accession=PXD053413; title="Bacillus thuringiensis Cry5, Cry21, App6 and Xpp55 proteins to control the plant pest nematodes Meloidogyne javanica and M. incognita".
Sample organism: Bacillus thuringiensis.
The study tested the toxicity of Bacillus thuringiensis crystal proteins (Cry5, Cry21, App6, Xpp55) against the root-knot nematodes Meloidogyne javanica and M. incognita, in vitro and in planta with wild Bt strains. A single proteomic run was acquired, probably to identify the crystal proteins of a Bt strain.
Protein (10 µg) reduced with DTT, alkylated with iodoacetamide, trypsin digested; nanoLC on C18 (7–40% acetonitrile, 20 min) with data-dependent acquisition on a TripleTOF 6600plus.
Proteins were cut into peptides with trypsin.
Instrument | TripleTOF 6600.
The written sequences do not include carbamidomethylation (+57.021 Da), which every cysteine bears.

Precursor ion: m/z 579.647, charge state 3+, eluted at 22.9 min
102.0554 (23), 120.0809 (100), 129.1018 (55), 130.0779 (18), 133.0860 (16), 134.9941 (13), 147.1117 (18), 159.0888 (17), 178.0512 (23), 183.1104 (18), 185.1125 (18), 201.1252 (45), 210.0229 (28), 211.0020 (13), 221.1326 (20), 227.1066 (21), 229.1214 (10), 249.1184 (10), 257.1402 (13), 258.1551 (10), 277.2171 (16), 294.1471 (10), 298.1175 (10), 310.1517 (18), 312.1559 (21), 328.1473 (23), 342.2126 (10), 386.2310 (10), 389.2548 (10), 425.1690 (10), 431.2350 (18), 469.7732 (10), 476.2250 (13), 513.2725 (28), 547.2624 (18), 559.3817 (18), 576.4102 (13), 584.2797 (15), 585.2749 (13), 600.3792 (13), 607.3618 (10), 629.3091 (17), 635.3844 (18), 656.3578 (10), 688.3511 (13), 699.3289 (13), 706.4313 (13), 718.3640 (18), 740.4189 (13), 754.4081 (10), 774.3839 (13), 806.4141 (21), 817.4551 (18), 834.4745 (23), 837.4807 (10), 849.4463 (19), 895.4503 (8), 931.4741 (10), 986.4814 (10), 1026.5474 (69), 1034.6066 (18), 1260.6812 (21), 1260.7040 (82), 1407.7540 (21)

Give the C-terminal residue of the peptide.
K = lysine.

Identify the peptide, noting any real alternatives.
#1 EVTFPETVQAFVNKK (0.99)

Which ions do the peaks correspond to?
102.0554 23 a1
120.0809 100 imm. F
129.1018 55 y1-H2O
130.0779 18 ?
133.0860 16 ?
134.9941 13 ?
147.1117 18 y1
159.0888 17 ?
178.0512 23 ?
183.1104 18 ?
185.1125 18 ?
201.1252 45 a2
210.0229 28 ?
211.0020 13 ?
221.1326 20 ?
227.1066 21 ?
229.1214 10 b2
249.1184 10 ?
257.1402 13 ?
258.1551 10 ?
277.2171 16 ?
294.1471 10 ?
298.1175 10 ?
310.1517 18 ?
312.1559 21 b3-H2O
328.1473 23 ?
342.2126 10 ?
386.2310 10 ?
389.2548 10 y3
425.1690 10 ?
431.2350 18 ?
469.7732 10 ?
476.2250 13 ?
513.2725 28 ?
547.2624 18 ?
559.3817 18 ?
576.4102 13 ?
584.2797 15 ?
585.2749 13 ?
600.3792 13 ?
607.3618 10 ?
629.3091 17 ?
635.3844 18 y5
656.3578 10 ?
688.3511 13 ?
699.3289 13 ?
706.4313 13 y6
718.3640 18 ?
740.4189 13 ?
754.4081 10 ?
774.3839 13 ?
806.4141 21 ?
817.4551 18 y7-NH3
834.4745 23 y7
837.4807 10 ?
849.4463 19 ?
895.4503 8 ?
931.4741 10 ?
986.4814 10 ?
1026.5474 69 ?
1034.6066 18 y9
1260.6812 21 ?
1260.7040 82 y11
1407.7540 21 y12

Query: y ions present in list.
y1, y3, y5, y6, y7, y9, y11 and y12.

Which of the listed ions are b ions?
b2.

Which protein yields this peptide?
2,3,4,5-tetrahydropyridine-2,6-dicarboxylate N-acetyltransferase (dapH, Q6HEI4), residues 32 to 46.

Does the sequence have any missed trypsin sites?
The count is 1, after K14.